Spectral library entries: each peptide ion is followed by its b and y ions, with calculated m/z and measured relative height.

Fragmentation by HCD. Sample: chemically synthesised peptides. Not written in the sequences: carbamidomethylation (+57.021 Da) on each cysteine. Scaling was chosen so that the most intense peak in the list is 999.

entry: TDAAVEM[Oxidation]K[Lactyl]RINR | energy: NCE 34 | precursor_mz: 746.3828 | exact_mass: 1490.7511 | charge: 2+
# mass/charge | RA | annotation
175.119 | 999 | y1
217.082 | 155 | b2
288.119 | 173 | b3
289.162 | 106 | y2
402.246 | 104 | y3
1090.520 | 610 | b9
1203.604 | 255 | b10
1317.647 | 431 | b11

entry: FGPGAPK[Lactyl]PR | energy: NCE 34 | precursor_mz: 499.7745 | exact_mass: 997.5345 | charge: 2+
# mass/charge | RA | annotation
175.119 | 280 | y1
272.172 | 92 | y2
302.150 | 11 | b3
359.171 | 125 | b4
364.192 | 29 | b7(2+)
430.208 | 94 | b5
472.288 | 999 | y3
697.399 | 25 | y6

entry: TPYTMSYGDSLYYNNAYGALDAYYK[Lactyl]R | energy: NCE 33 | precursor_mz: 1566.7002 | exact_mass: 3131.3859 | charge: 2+
# mass/charge | RA | annotation
175.119 | 310 | y1
199.108 | 119 | b2
362.171 | 500 | b3
375.235 | 145 | y2
463.219 | 330 | b4
538.298 | 302 | y3
681.291 | 190 | b6
701.362 | 206 | y4
772.399 | 999 | y5
887.426 | 143 | y6
1000.510 | 245 | y7
1071.547 | 112 | y8
1128.568 | 441 | y9
1291.632 | 238 | y10
1362.669 | 148 | y11
1476.712 | 121 | y12
1590.755 | 160 | y13
1753.818 | 239 | y14

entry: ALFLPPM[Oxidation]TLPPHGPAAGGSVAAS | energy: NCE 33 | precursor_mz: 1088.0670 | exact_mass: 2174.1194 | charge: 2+
# mass/charge | RA | annotation
185.128 | 579 | b2
332.197 | 999 | b3
865.930 | 314 | y19(2+)
981.475 | 239 | y12
1175.580 | 798 | y14
1730.853 | 167 | y19

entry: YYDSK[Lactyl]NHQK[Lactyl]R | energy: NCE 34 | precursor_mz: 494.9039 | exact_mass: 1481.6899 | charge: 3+
# mass/charge | RA | annotation
175.119 | 999 | y1
327.134 | 49 | b2
375.235 | 110 | y2
377.701 | 51 | y5(2+)
477.759 | 82 | y6(2+)
503.294 | 125 | y3
521.275 | 275 | y7(2+)
578.789 | 315 | y8(2+)
640.353 | 181 | y4
660.321 | 205 | y9(2+)
754.395 | 226 | y5

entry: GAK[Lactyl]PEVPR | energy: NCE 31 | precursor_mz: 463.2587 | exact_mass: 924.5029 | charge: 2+
# mass/charge | RA | annotation
129.066 | 71 | b2
175.119 | 43 | y1
272.172 | 86 | y2
299.171 | 73 | y5(2+)
329.182 | 318 | b3
371.240 | 82 | y3
399.229 | 134 | y6(2+)
426.235 | 3 | b4
500.283 | 41 | y4
597.336 | 999 | y5
654.346 | 3 | b6
797.452 | 38 | y6